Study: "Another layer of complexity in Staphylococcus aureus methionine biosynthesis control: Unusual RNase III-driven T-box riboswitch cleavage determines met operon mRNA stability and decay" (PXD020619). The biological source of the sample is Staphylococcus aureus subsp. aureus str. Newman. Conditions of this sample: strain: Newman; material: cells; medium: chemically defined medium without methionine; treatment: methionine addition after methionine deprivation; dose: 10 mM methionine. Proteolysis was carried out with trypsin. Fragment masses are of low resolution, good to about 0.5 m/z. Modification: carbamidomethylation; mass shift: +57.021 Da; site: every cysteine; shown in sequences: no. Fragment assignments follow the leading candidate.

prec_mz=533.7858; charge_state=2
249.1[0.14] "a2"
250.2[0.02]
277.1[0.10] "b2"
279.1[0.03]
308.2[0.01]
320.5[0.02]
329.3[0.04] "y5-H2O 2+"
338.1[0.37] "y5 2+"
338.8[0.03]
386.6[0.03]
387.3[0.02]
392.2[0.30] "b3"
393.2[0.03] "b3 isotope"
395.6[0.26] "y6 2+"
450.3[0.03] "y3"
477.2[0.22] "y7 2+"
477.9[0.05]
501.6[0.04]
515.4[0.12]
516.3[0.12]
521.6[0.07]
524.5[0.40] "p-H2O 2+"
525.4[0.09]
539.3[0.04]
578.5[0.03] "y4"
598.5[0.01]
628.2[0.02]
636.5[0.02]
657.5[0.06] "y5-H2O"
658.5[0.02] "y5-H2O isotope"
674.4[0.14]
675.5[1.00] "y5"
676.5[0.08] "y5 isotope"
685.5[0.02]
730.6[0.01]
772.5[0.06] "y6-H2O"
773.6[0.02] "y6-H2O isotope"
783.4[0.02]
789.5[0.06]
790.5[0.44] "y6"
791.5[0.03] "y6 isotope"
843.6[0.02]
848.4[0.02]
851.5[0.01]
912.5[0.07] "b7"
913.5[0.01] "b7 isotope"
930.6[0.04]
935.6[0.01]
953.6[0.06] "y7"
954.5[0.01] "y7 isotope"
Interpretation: IYDPQR[Label:13C(6)15N(4)]EK[Label:13C(6)15N(2)] [very high, 99%]
Theoretical neutral mass: 1065.5574 Da; Precursor mass error: -0.3 ppm; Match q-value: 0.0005; From protein: DAHP synthetase-chorismate mutase (NWMN_1630, A0A0H3K927); Position in protein: 44-51; Species: Staphylococcus aureus